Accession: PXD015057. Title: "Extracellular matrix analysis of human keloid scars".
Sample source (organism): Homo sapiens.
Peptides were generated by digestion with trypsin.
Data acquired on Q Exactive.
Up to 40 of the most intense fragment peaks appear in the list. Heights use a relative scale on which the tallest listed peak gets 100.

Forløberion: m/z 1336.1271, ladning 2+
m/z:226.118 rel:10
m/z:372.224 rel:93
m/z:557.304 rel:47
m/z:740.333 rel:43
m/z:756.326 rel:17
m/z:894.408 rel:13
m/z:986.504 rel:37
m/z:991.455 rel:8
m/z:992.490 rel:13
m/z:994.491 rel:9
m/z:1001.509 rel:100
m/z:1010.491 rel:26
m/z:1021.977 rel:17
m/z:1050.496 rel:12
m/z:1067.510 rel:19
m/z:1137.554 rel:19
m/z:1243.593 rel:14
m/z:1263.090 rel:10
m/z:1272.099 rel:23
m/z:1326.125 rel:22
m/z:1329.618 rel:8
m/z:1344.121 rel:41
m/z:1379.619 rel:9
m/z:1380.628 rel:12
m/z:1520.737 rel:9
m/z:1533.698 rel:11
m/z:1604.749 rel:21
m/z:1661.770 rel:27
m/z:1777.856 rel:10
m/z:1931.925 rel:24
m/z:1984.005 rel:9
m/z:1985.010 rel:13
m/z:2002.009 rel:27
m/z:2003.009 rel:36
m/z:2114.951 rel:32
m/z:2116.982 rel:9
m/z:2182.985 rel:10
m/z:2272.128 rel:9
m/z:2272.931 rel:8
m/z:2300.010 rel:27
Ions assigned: 372.224 [y(4)+], 557.304 [y(6)+], 1010.491 [y(11)+], 1067.510 [y(12)+], 1777.856 [y(20)+], 1931.925 [y(22)+], 1137.554 [y(25)++], 1272.099 [y(28)++], 226.118 [b(3)+], 740.333 [b(8)+], 894.408 [b(10)+], 991.455 [b(11)+], 1329.618 [b(15)+], 1533.698 [b(17)+], 1604.749 [b(18)+], 1661.770 [b(19)+], 2114.951 [b(24)+], 2300.010 [b(26)+], 992.490 [y(11)-H2O+], 1050.496 [y(12)-NH3+], 1021.977 [y(23)-H2O++]
Best match: GAPGDRGEPGPP[Oxidation]GPAGFAGPP[Oxidation]GADGQPGAK
How sure: 35%
Other possibilities: n/a
Precursor neutral mass: 2670.240 Da